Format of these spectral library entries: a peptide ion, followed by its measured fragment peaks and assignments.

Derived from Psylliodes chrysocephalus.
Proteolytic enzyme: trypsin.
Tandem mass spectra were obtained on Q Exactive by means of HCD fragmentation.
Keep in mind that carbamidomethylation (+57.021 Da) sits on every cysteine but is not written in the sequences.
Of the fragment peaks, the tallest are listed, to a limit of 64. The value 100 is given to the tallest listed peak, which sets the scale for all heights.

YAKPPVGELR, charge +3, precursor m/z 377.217
84.081	8 <imm(K-NH3)>
86.097	7 <imm(L/I)>
91.055	4
101.071	1
110.072	1
119.049	6
120.081	3
129.102	30
130.086	1
136.076	100 <imm(Y)>
141.102	6
145.097	2
147.044	9
147.113	4
158.092	1 <y1-NH3>
166.062	1
167.118	1
169.097	4
169.133	1
175.119	12 <y1>
183.149	2
200.140	5 <AK internal>
207.113	17 <a2>
212.140	3
222.170	2
226.155	3 <KP internal>
230.630	3 <b4^2>
235.107	7 <b2>
251.151	1
254.149	3 <PVG internal>
265.160	25
266.188	1
271.177	3 <y2-NH3>
278.186	1
279.157	7 <b5^2>
288.203	25 <y2>
291.177	4
314.694	11
321.193	4
323.207	6 <KPP internal>
325.185	2
335.696	9 <y6^2>
363.203	2 <b3>
366.249	2
384.224	75 <y7^2>
394.280	1
417.245	4 <y3>
422.240	1
443.229	4 <b4-NH3>
447.287	2
448.271	6 <y8^2>
457.238	1 <y4-NH3>
460.255	15 <b4>
465.317	1
474.267	50 <y4>
482.806	19
488.252	1
518.325	28
519.295	4
557.306	2 <b5>
573.335	6 <y5>
590.332	4
670.388	14 <y6>
767.441	16 <y7>
Probability correct: 0.99

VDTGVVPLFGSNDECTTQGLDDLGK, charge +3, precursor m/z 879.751
183.149	16 <PL-CO internal>
186.124	6 <y2-H2O>
201.123	6
204.088	8
204.134	35 <y2>
211.144	19 <PL internal>
215.103	9 <b2>
228.134	16
256.165	7 <GVV internal>
258.145	30 <TGV internal>
274.100	7
314.170	8
316.150	6 <b3>
317.218	25 <y3>
345.179	12 <a4>
355.160	16 <b4-H2O>
357.214	15 <TGVV internal>
358.213	15 <PLF internal>
373.172	50 <b4>
388.165	8
415.232	6 <PLFG internal>
426.237	7
427.220	7
432.245	19 <y4>
444.246	23 <a5>
454.230	21 <b5-H2O>
472.241	100 <b5>
526.291	9
543.318	12 <a6>
547.272	27 <y5>
553.300	16 <b6-H2O>
571.310	41 <b6>
660.359	10 <y6>
681.420	35
682.412	6
717.378	63 <y7>
731.337	17
828.411	18 <y8-NH3>
829.433	10
845.437	18 <y8>
860.374	13
928.515	8 <b9>
928.901	11 <y17^2>
929.387	12
946.485	30 <y9>
1024.957	10 <y19-H2O^2>
1025.464	17 <y19-NH3^2>
1033.972	77 <y19^2>
1041.483	7
1042.494	10
1043.480	14
1047.530	29 <y10>
1083.509	9 <y20^2>
1142.556	7
1207.564	23 <y11>
1256.588	8
1257.578	17
1336.607	12 <y12>
1350.575	7
1370.672	8
1451.638	7 <y13>
1530.706	15
1565.670	6 <y14>
1709.732	13 <y16>
Probability correct: 0.99

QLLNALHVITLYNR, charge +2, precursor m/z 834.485
120.081	9
129.102	27
136.076	10 <imm(Y)>
147.113	8
157.134	12 <AL-CO internal>
169.134	6
175.119	13 <y1>
185.128	6 <AL internal>
196.144	5
197.129	15
214.155	20 <a2>
224.139	6 <b2-H2O>
228.135	10 <LN internal>
242.150	21 <b2>
244.093	8
244.165	12
249.098	7
276.171	7
294.180	8
299.171	8 <LNA internal>
318.178	8
355.234	10 <b3>
376.118	6
451.264	6 <b4-H2O>
452.234	10
490.302	18
508.287	10 <y8^2>
522.305	6 <b5-H2O>
523.288	31 <b5-NH3>
540.316	8 <b5>
565.314	7 <y4>
585.351	6
586.348	9
587.346	13
657.372	9 <y11^2>
666.359	20 <y5>
674.381	5
675.387	8
713.911	12 <y12^2>
770.434	7
773.435	11 <b7-NH3>
779.442	35 <y6>
781.399	7
788.472	6
790.472	5
816.967	6
817.468	12
817.957	7
825.480	47 <precursor-H2O^2>
825.974	100 <precursor-NH3^2>
872.502	7 <b8-NH3>
878.512	31 <y7>
889.534	5 <b8>
973.518	6
974.534	8
1015.568	60 <y8>
1075.573	10
1128.655	24 <y9>
1199.693	13 <y10>
1238.624	6
1239.642	8
1313.733	20 <y11>
1426.820	14 <y12>
1482.710	6
Probability correct: 0.99